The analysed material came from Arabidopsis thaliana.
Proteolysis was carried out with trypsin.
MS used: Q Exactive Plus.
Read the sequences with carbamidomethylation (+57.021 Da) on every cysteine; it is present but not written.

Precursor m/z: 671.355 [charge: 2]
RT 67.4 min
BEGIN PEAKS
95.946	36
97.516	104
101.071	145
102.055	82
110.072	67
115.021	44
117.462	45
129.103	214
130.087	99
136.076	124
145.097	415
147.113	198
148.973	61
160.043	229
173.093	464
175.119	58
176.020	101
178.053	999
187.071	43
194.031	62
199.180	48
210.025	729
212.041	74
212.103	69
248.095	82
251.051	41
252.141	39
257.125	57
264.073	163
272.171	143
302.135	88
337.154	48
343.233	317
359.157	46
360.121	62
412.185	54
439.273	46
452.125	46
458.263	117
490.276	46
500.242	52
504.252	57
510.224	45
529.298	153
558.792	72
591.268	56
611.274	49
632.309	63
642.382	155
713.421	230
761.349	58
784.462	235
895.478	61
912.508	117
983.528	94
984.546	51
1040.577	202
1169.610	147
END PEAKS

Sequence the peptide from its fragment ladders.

The precursor sits at m/z 671.355 with charge 2+, so the neutral mass is 1340.695 Da.

Reading the y ions from the C-terminus, with water plus a proton (19.018) as the start:
y1 147.113: +128.095 = K
y3 343.233: +196.120 = a gap that may be P + V (this step gives no order)
y4 458.263: +115.030 = D
y5 529.298: +71.035 = A
y6 642.382: +113.084 = L/I
y7 713.421: +71.039 = A
y8 784.462: +71.041 = A
y9 912.508: +128.046 = Q
y 1040.577: +128.069 = a gap that may be Q, or A + G (this step gives no order)
y 1169.610: +129.033 = E
MH+ minus the last y ion: 172.09 = a gap that may be A + T (this step gives no order)

b fragments, read from the N-terminus, starting with one proton (1.007):
b2 173.093: +172.086 = a gap that may be A + T (this step gives no order)
b3 302.135: +129.042 = E
b4 359.157: +57.022 = G

Joining the ladders at b 359.157 and y 912.508: 71.05 = A

These steps get as far as <172.086>EGAQAALAD<196.120>K, leaving the gaps open. Read L as L or I.

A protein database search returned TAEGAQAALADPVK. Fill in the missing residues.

The gap of 172.086 is TA, calculated 172.085.
The gap of 196.120 is PV, calculated 196.121.
Total: 1340.694 Da calculated, 1340.695 Da from the precursor.

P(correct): 0.99
Peak identities: 101.071 imm Q, 102.055 imm E, 129.103 y1-18, 130.087 y1-17, 145.097 a2, 147.113 y1, 173.093 b2, 187.071 int. EG, 257.125 int. GAQ, 302.135 b3, 343.233 y3, 359.157 b4, 412.185 b5-18, 458.263 y4, 529.298 y5, 611.274 b7-18, 642.382 y6, 713.421 y7, 784.462 y8, 912.508 y9, 1040.577 y11, 1169.610 y12